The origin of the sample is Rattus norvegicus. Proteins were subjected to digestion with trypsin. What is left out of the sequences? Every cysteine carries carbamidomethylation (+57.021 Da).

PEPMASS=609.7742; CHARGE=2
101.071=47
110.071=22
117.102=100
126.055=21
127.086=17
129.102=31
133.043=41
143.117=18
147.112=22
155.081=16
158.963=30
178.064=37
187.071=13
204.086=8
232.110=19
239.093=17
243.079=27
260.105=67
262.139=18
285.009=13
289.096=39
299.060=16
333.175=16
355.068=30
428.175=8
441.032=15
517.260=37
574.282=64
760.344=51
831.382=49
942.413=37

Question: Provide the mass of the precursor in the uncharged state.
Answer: 1217.534 Da = 2 × (m/z − 1.00728).

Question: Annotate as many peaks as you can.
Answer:
- y1, 147.112
- y2, 262.139
- y3, 333.175
- y5, 517.260
- y6, 574.282
- y8, 760.344
- y9, 831.382
- b2, 260.105
- y1-H2O, 129.102
- y10-NH3, 942.413
- a2, 232.110
- int GP-CO, 127.086
- int GP, 155.081
- int GE, 187.071
- int CQ, 289.096
- Imm-Q, 101.071
- Imm-C(cam), 133.043

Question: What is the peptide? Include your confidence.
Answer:
1) VCQAGEGPSADK	0.99

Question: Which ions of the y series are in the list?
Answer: y1, y2, y3, y5, y6, y8 and y9.

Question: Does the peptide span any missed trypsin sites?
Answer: Count: 0.